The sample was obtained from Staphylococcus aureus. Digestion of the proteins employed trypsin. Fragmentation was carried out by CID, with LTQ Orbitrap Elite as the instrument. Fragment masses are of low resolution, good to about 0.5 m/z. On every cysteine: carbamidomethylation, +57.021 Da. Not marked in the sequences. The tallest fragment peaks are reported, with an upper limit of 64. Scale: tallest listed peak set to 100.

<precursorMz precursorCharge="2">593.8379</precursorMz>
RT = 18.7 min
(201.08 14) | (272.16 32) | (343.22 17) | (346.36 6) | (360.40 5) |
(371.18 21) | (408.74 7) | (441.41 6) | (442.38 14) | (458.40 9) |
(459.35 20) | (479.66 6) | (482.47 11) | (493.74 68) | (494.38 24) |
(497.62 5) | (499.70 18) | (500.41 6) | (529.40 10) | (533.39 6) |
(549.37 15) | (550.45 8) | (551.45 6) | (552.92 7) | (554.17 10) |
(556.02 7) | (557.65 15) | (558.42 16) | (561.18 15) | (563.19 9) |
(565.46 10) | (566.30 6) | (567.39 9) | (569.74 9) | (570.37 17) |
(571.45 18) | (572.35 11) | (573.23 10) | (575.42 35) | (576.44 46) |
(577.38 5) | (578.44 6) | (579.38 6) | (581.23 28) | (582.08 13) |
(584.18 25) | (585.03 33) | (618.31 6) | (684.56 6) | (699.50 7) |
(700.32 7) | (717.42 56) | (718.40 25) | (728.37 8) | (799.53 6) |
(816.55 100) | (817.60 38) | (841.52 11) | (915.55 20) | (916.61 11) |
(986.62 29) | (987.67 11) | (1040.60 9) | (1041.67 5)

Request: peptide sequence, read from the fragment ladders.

The precursor's neutral mass is 1185.661 Da, given m/z 593.8379 and charge 2+.

y ladder (C-terminus first), start = water + proton (19.018):
y(n) 346.36: +327.34 = a gap that this step does not resolve
y(n) 459.35: +112.99 = L/I
y(n) 717.42: +258.07 = a gap consistent with E + E
y(n) 816.55: +99.13 = V
y(n) 915.55: +99.00 = V
y(n) 986.62: +71.07 = A
Beyond the last y ion, up to the whole peptide (MH+): 200.05 = a gap that fits A + E, or L/I + S, or T + V (order open)

From a start of one proton (1.007), the b ions read from the N-terminal end:
b2 201.08: +200.07 = a gap that fits A + E, or L/I + S, or T + V (order open)
b3 272.16: +71.08 = A
b4 371.18: +99.02 = V
b(n) 728.37: +357.19 = a gap that this step does not resolve
b(n) 841.52: +113.15 = L/I
b(n) 1040.60: +199.08 = a gap that fits A + K/Q (order open)
Between the last b ion and the whole peptide (MH+ - H2O): 128.06 = K/Q

Reading, N- to C-terminus: [gap 200.07]AVV[gap 258.07]L[gap 199.08](K/Q) (unresolved stretches are given as masses). L stands for leucine or isoleucine, which have the same mass.

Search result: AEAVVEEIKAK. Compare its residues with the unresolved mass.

200.07 Da is AE, whose residues add up to 200.080.
258.07 Da is EE, whose residues add up to 258.085.
199.08 Da is KA, whose residues add up to 199.132.
The whole peptide comes to 1185.661 Da, against 1185.661 measured.

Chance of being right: 99%
Assignments: 816.55 y7; 493.74 y9++; 717.42 y6; 817.60 y7 isotope; 585.03 p-H2O++; 272.16 b3; 986.62 y9; 581.23 b6-H2O; 718.40 y6 isotope; 371.18 b4; 459.35 y4; 915.55 y8; 343.22 a4; 570.37 y5-H2O; 558.42 y10++; 201.08 b2; 582.08 b6-H2O isotope; 841.52 b8; 987.67 y9 isotope; 916.61 y8 isotope; 1040.60 b10; 458.40 y8++; 728.37 b7; 408.74 y7++; 699.50 y6-H2O; 799.53 y7-NH3; 441.41 y4-H2O; 346.36 y3; 1041.67 b10 isotope